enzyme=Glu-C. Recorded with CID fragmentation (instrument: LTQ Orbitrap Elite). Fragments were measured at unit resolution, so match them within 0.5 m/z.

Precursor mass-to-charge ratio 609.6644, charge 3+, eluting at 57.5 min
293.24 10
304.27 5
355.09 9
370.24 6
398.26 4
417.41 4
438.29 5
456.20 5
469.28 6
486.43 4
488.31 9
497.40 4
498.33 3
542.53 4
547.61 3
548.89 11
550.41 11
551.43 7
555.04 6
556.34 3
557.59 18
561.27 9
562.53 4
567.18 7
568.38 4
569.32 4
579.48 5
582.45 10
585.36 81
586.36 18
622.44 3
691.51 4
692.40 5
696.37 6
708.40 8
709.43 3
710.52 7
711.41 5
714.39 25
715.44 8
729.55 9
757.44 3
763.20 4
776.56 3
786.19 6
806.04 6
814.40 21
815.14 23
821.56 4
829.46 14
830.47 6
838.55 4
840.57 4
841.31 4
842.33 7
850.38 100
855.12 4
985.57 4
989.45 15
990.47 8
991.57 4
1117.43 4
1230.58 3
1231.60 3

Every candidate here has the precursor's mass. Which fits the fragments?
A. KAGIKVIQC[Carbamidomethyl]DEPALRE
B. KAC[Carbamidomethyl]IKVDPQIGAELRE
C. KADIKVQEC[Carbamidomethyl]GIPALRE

Chosen: A (KAGIKVIQC[Carbamidomethyl]DEPALRE).

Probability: 0.99
Marked peaks: y5^2+ at 293.24; y2 at 304.27; b4 at 370.24; y3 at 417.41; y4 at 488.31; y9-18^2+ at 550.41; b10^2+ at 557.59; b6-18 at 579.48; y5 at 585.36; y5 M+1 at 586.36; y6-18 at 696.37; b7 at 710.52; y6 at 714.39; y6 M+1 at 715.44; y12^2+ at 729.55; y13^2+ at 786.19; y14^2+ at 814.40; b8-17 at 821.56; y7 at 829.46; y7 M+1 at 830.47; b8 at 838.55; b15^2+ at 840.57; y15^2+ at 850.38; y8 at 989.45; y8 M+1 at 990.47; y9 at 1117.43; y10 at 1230.58; y10 M+1 at 1231.60